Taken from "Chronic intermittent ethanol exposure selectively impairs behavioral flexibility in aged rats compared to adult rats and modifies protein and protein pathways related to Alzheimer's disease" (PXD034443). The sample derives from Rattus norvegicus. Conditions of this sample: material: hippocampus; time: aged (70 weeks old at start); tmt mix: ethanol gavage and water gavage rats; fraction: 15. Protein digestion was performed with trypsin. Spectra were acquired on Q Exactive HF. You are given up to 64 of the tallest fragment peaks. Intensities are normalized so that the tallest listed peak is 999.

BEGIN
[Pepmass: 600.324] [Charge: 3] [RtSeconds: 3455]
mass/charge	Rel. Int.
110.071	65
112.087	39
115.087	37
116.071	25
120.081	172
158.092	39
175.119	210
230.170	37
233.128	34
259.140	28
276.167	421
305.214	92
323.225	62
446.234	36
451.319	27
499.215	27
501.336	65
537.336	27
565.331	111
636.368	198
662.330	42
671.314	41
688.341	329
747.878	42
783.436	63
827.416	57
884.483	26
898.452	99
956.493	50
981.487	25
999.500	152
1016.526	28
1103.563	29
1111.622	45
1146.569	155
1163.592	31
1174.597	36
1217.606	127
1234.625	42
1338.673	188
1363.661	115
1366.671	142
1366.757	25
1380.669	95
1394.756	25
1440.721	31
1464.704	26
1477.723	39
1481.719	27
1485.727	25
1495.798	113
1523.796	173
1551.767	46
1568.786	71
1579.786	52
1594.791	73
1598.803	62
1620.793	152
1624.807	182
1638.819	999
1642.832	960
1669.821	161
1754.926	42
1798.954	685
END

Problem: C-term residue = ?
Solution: Arginine, symbol R.

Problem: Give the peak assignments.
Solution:
ion	m/z
y1 +R	175.119
y2 +T	276.167
y5 +PWE	688.341
y8 +TAR	1016.526
y9 +F	1163.592
y10 +A	1234.625
b2 +(+304.21)-PY	565.331
b3 +A	636.368
b4 +F	783.436
b5 +T	884.483
b7 +AR	1111.622
b9 +PW	1394.756
b10 +E	1523.796
y1-NH3	158.092
y2-NH3	259.140
y5-NH3	671.314
y6-NH3	827.416
y7-NH3	898.452
y8-NH3	999.500
y9-NH3	1146.569
y10-NH3	1217.606
y11-NH3	1380.669
a2	537.336
a9	1366.757
a10	1495.798
precursor	1798.954
immonium R-NH3	112.087
immonium F	120.081
whole tag	305.214

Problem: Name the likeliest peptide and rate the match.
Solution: (+304.21)-PYAFTARPWETR
Probability correct: 0.99
Also possible: none

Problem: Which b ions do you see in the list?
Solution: b2, b3, b4, b5, b7, b9 and b10.

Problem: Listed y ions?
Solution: y1, y2, y5, y8, y9 and y10.

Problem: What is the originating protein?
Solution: NADH-ubiquinone oxidoreductase 75 kDa subunit, mitochondrial (Ndufs1, Q66HF1), residues 235 to 246.